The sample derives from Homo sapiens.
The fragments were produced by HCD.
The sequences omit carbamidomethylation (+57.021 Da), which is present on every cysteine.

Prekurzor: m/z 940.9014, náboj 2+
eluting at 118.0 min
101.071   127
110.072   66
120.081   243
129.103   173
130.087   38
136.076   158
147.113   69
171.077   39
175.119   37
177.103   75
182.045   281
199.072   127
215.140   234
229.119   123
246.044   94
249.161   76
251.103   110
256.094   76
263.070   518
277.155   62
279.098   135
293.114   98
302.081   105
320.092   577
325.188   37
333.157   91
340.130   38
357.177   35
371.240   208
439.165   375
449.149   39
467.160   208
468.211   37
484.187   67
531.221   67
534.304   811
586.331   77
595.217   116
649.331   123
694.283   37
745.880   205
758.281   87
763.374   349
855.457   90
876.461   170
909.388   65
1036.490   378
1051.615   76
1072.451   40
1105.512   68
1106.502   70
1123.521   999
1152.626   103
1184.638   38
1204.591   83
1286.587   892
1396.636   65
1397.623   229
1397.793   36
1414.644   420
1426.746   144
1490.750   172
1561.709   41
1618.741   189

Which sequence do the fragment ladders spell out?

The precursor sits at m/z 940.9014 with charge 2+, so the neutral mass is 1879.788 Da.

y ladder (C-terminus first), start = water + proton (19.018):
y2 215.140: +196.122 = possibly P + V (order not shown)
y3 371.240: +156.100 = R
y4 534.304: +163.064 = Y
y5 649.331: +115.027 = D
y6 763.374: +114.043 = N
y7 876.461: +113.087 = L/I
y8 1036.490: +160.029 = C(+57.02)
y9 1123.521: +87.031 = S
y10 1286.587: +163.066 = Y
y11 1414.644: +128.057 = Q
y12 1561.709: +147.065 = F
y13 1618.741: +57.032 = G
Difference between MH+ and the last y ion: 262.05 = possibly D + M(+15.99) (order not shown)

b ions, from the N-terminus, starting at a proton (1.007):
b2 263.070: +262.063 = possibly D + M(+15.99), or M + M (order not shown)
b3 320.092: +57.022 = G
b4 467.160: +147.068 = F
b5 595.217: +128.057 = Q
b6 758.281: +163.064 = Y

That gives [262.063]GFQYSCLNDYR[196.122]; these steps do not settle the rest. Leu and Ile weigh the same, so both are written L.

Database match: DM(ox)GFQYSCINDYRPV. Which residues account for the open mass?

262.063 Da is DM(ox), whose residues add up to 262.062.
196.122 Da is PV, whose residues add up to 196.121.
Calculated mass 1879.787 Da; observed 1879.788 Da.

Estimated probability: 0.99
Annotated peaks: y2 +PV = 215.140; y3 +R = 371.240; y4 +Y = 534.304; y5 +D = 649.331; y6 +N = 763.374; y7 +I = 876.461; y8 +C = 1036.490; y9 +S = 1123.521; y10 +Y = 1286.587; y11 +Q = 1414.644; y12 +F = 1561.709; y13 +G = 1618.741; b2 +DM(ox) = 263.070; b3 +G = 320.092; b4 +F = 467.160; b5 +Q = 595.217; b6 +Y = 758.281; y9-H2O = 1105.512; y9-NH3 = 1106.502; y11-H2O = 1396.636; y11-NH3 = 1397.623; b2-CH4SO = 199.072; b3-CH4SO = 256.094; b3-H2O = 302.081; b4-H2O = 449.149; b5-CH4SO = 531.221; b6-CH4SO = 694.283; a4 = 439.165; int YS = 251.103; int DY = 279.098; int GFQ = 333.157; Imm-Q = 101.071; Imm-F = 120.081; Imm-Y = 136.076